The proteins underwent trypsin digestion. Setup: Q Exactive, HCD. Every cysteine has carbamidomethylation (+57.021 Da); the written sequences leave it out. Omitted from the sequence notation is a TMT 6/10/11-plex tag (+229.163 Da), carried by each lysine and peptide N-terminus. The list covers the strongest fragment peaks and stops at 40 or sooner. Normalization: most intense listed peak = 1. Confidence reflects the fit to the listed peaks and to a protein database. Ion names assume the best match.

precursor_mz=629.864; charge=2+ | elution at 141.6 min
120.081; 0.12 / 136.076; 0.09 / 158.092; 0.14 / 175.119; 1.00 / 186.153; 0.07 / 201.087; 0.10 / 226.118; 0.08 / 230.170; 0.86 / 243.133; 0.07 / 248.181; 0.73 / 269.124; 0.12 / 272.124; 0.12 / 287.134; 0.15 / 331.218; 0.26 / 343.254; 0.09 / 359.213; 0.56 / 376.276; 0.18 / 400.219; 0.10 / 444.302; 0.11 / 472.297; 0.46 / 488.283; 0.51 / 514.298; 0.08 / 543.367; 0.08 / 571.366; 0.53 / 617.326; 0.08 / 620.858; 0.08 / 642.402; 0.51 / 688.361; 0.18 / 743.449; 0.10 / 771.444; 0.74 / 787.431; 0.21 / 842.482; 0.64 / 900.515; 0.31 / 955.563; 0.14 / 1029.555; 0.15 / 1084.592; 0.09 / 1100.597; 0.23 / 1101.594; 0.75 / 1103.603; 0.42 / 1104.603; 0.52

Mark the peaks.
* 158.092 = y1-NH3
* 175.119 = y1
* 201.087 = internal AE
* 230.170 = intact tag
* 243.133 = internal LE
* 272.124 = internal AEA
* 287.134 = y2-NH3
* 331.218 = a1
* 359.213 = b1
* 400.219 = y3-NH3
* 444.302 = a2
* 472.297 = b2
* 488.283 = y4
* 543.367 = a3
* 571.366 = b3
* 617.326 = y5
* 620.858 = p-H2O(2+)
* 642.402 = b4
* 688.361 = y6
* 743.449 = a5
* 771.444 = b5
* 787.431 = y7
* 842.482 = b6
* 900.515 = y8
* 955.563 = b7

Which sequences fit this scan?
ELVAEALER
Certainty: high

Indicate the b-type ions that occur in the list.
b1, b2, b3, b4, b5, b6 and b7.